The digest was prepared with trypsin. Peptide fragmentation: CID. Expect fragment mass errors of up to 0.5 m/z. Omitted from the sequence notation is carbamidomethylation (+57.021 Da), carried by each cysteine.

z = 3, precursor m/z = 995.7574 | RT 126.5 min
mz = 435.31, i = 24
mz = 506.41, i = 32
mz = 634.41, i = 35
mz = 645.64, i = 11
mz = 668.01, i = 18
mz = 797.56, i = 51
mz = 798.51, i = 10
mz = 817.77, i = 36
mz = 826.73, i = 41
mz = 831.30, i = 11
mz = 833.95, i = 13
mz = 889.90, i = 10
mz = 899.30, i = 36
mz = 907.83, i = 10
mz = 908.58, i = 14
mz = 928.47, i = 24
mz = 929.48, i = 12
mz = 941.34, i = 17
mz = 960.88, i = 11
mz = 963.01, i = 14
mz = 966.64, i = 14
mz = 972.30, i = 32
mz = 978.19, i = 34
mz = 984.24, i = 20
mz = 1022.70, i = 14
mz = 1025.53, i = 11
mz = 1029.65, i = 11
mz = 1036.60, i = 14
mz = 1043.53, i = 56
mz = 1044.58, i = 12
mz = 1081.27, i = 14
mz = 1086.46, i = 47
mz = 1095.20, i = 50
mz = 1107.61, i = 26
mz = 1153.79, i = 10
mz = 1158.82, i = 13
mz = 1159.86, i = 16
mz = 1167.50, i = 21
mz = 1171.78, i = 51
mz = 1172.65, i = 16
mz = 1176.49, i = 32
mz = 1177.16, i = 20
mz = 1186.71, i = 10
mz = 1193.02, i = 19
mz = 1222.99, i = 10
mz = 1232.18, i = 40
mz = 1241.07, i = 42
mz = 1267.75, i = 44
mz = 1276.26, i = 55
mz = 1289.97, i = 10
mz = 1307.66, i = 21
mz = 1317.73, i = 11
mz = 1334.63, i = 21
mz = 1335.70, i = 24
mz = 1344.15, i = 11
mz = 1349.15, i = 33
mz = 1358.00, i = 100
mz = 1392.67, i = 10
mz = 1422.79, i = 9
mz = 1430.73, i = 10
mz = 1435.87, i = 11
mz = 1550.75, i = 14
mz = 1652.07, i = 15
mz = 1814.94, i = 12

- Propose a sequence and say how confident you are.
  * DAYSFHADEASLDQTYQDMYQAYSR(+10) - near certain, 99%

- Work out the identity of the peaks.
  435.31 (y(3)); 506.41 (y(4)); 634.41 (y(5)); 645.64 (b(12)-H2O^2+); 668.01 (y(10)^2+); 797.56 (y(6)); 798.51 (y(6) isotope); 826.73 (b(15)^2+); 907.83 (b(16)^2+); 928.47 (y(7)); 929.48 (y(7) isotope); 963.01 (b(17)-H2O^2+); 966.64 (y(16)-H2O^2+); 972.30 (b(17)^2+); 1025.53 (y(8)-H2O); 1029.65 (b(18)^2+); 1036.60 (b(9)); 1043.53 (y(8)); 1044.58 (y(8) isotope); 1095.20 (b(19)^2+); 1107.61 (b(10)); 1171.78 (y(9)); 1172.65 (y(9) isotope); 1176.49 (b(20)^2+); 1276.26 (b(22)^2+); 1307.66 (b(12)); 1317.73 (y(10)-NH3); 1334.63 (y(10)); 1358.00 (b(23)^2+); 1422.79 (b(13)); 1435.87 (y(24)^2+); 1550.75 (b(14)); 1814.94 (b(16))